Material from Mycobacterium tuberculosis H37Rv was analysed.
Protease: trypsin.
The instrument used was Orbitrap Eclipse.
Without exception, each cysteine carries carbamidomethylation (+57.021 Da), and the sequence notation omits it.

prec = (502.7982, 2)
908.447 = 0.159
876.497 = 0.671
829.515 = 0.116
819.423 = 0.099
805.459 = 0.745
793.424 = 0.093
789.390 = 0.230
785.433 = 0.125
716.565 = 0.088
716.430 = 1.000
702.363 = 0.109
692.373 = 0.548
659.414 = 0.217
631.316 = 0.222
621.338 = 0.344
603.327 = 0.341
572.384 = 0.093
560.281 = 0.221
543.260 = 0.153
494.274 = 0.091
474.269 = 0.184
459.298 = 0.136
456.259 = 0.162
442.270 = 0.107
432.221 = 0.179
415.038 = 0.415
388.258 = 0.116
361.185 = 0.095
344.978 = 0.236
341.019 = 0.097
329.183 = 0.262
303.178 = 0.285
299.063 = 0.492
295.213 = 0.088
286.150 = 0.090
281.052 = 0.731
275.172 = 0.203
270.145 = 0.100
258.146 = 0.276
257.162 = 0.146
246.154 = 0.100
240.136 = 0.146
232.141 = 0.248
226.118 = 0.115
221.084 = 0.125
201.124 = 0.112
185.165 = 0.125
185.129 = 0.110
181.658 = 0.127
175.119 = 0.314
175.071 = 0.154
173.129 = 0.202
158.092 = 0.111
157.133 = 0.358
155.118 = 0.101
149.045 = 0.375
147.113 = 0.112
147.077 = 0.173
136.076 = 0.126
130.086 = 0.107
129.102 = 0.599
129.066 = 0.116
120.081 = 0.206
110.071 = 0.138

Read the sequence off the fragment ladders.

The precursor's neutral mass is 1003.582 Da, given m/z 502.7982 and charge 2+.

y series, reading in from the C-terminus, initial value water plus a proton (19.018):
y1 175.119: +156.101 = R
y2 232.141: +57.022 = G
y3 361.185: +129.044 = E
y4 474.269: +113.084 = L/I
y5 621.338: +147.069 = F
y6 692.373: +71.035 = A
y7 805.459: +113.086 = L/I
y8 876.497: +71.038 = A
Taking the last y ion from MH+ leaves 128.09 = K

The match is the peptide KALAFIEGR. Its calculated mass is 1003.581 Da. The ladders do not distinguish L from I.

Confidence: 0.99
Interpreted peaks:
ion	m/z
Imm-F	120.081
y1-NH3	158.092
y1	175.119
y2	232.141
b5-H2O++	257.162
b3-H2O	295.213
y3	361.185
y4-H2O	456.259
y4	474.269
y5-H2O	603.327
y5	621.338
y6	692.373
y7	805.459
y8	876.497
Further peaks fit a co-eluting peptide: SSIGSLAIQK/2 at m/z 502.29, with y1 147.113, b2 175.071, y2 275.172, y3 388.258, y4 459.298, y6 659.414, y7 716.430, y8 829.515